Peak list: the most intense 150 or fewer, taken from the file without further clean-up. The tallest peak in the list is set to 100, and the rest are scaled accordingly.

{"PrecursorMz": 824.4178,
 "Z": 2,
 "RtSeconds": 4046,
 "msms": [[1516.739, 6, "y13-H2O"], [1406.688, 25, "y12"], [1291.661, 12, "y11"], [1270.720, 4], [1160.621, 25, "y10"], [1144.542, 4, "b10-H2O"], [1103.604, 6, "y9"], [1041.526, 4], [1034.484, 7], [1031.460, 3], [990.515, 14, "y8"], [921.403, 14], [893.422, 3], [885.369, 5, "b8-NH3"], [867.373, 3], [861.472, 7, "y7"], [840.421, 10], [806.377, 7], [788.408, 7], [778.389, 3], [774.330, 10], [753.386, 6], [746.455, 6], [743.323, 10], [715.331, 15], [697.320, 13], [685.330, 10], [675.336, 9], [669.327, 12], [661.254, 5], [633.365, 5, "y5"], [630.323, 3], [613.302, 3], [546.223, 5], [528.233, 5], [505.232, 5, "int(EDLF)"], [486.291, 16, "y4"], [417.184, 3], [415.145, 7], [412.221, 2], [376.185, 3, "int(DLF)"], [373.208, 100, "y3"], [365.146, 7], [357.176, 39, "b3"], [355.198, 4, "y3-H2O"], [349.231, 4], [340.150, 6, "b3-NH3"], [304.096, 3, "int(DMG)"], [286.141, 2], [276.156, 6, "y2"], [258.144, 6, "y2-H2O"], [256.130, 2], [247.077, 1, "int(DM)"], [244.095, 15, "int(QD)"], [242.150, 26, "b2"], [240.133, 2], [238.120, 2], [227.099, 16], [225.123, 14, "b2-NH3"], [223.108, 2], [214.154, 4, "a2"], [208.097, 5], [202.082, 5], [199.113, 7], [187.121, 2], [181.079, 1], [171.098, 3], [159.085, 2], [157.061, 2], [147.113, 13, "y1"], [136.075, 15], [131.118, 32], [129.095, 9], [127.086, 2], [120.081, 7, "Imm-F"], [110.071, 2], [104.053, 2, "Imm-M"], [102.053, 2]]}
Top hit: LQDMGLEDLFIPEK
Estimated probability: 0.99
Elemental formula: C74H118N16O24S
Calculated mass: 1646.8226 Da
Measured neutral mass: 1646.821 Da

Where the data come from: Digestion: trypsin.